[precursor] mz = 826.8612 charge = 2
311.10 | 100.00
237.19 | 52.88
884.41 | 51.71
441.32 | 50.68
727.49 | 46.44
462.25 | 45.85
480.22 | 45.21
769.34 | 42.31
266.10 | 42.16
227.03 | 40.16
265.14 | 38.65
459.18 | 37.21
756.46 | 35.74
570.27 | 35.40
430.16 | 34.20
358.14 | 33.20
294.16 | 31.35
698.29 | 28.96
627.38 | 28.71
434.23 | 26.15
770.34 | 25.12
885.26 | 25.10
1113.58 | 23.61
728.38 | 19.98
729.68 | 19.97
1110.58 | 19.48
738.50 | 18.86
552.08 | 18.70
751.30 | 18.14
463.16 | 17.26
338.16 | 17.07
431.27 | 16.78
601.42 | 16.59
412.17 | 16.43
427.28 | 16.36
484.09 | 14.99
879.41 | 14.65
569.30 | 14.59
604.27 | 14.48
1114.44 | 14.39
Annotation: 311.10 y2 +YE, 412.17 y3 +T, 769.34 y6 +PEM, 480.22 b5, 627.38 b6 +F, 756.46 b7 +E, 884.41 b8 +Q, 1110.58 b10 +PE, 751.30 y6-H2O, 879.41 y7-H2O, 266.10 b3-H2O, 462.25 b5-H2O, 463.16 b5-H2O isotope, 770.34 y6 isotope, 885.26 b8 isotope
Putative peptide: EGPPVFEQPEMTYE (firm, 99%)
Mods: none
Molecular formula: C74H105N15O26S
Calculated monoisotopic mass: 1651.7076 Da
Precursor mass error: +0.2 ppm
Intensity explained: 44%
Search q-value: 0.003

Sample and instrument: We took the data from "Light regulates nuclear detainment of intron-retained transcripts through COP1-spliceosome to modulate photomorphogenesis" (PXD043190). Sample: Arabidopsis thaliana. The sample: genotype: DCS5 overexpression (YFP tag); treatment: immunoprecipitation bait DCS5 (YFP tag). enzyme=trypsin. Peptides were fragmented with HCD and the spectra were recorded on Orbitrap Fusion. Expect fragment mass errors of up to 0.5 m/z.